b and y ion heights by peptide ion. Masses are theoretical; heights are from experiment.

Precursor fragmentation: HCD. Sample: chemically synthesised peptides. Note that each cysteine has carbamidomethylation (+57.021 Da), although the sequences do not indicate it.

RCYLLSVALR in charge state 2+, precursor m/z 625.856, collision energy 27
175.119; 999 "y1",
288.203; 34 "y2",
317.139; 54 "b2",
359.240; 32 "y3",
397.205; 42 "b6²⁺",
446.739; 83 "b7²⁺",
480.202; 39 "b3",
482.258; 216 "b8²⁺",
545.341; 91 "y5",
593.286; 49 "b4",
658.425; 58 "y6",
771.509; 52 "y7",
793.403; 102 "b6",
892.471; 198 "b7",
934.572; 121 "y8",
963.508; 354 "b8",
1076.592; 487 "b9",
1094.603; 374 "y9"

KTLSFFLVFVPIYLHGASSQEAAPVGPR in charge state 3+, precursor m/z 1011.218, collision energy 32
175.119; 129 "y1",
230.150; 78 "b2",
272.172; 29 "y2",
329.193; 67 "y3",
343.234; 78 "b3",
428.262; 42 "y4",
430.266; 63 "b4",
525.314; 227 "y5",
542.315; 24 "b9²⁺",
577.334; 118 "b5",
591.850; 27 "b10²⁺",
596.352; 114 "y6",
640.376; 45 "b11²⁺",
667.389; 153 "y7",
682.339; 466 "y14²⁺",
724.403; 147 "b6",
738.881; 86 "y15²⁺",
778.450; 38 "b13²⁺",
796.431; 69 "y8",
820.413; 127 "y16²⁺",
837.487; 152 "b7",
876.955; 26 "y17²⁺",
903.521; 34 "b15²⁺",
924.490; 57 "y9",
925.481; 541 "y18²⁺",
932.032; 42 "b16²⁺",
936.555; 161 "b8",
975.016; 138 "y19²⁺",
1011.522; 999 "y10",
1048.550; 176 "y20²⁺",
1083.624; 99 "b9",
1098.084; 117 "y21²⁺",
1098.554; 343 "y11",
1154.626; 139 "y22²⁺",
1169.591; 159 "y12",
1182.692; 230 "b10",
1226.612; 605 "y13",
1228.160; 54 "y23²⁺",
1302.697; 49 "b24²⁺",
1363.671; 347 "y14",
1392.829; 44 "b12",
1476.755; 97 "y15",
1639.819; 65 "y16",
1668.976; 39 "b14",
1849.956; 213 "y18"

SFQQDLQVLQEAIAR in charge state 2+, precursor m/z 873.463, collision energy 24
175.119; 167 "y1",
235.108; 215 "b2",
246.156; 340 "y2",
363.166; 197 "b3",
430.277; 197 "y4",
491.225; 121 "b4",
559.320; 324 "y5",
606.252; 212 "b5",
687.378; 391 "y6",
719.336; 180 "b6",
756.412; 188 "y13²⁺",
800.462; 985 "y7",
847.394; 255 "b7",
899.531; 762 "y8",
946.463; 239 "b8",
1027.589; 999 "y9",
1059.547; 260 "b9",
1140.674; 531 "y10",
1255.700; 564 "y11",
1383.759; 555 "y12"

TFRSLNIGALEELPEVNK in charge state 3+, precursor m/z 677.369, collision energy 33
147.113; 232 "y1",
261.156; 263 "y2",
293.663; 95 "y5²⁺",
360.224; 168 "y3",
445.248; 73 "b8²⁺",
480.767; 116 "b9²⁺",
586.320; 999 "y5",
699.404; 202 "y6",
719.383; 219 "b6",
828.446; 308 "y7",
832.468; 113 "b7",
889.489; 184 "b8",
957.489; 303 "y8",
960.526; 741 "b9",
1070.573; 99 "y9",
1073.610; 99 "b10",
1198.631; 57 "y11",
1202.653; 86 "b11",
1331.695; 53 "b12"

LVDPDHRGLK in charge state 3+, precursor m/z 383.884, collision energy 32
147.113; 546 "y1",
213.160; 73 "b2",
305.693; 355 "y5²⁺",
363.206; 164 "y6²⁺",
411.733; 999 "y7²⁺",
469.246; 200 "y8²⁺",
610.378; 452 "y5",
725.405; 170 "y6",
822.458; 139 "y7"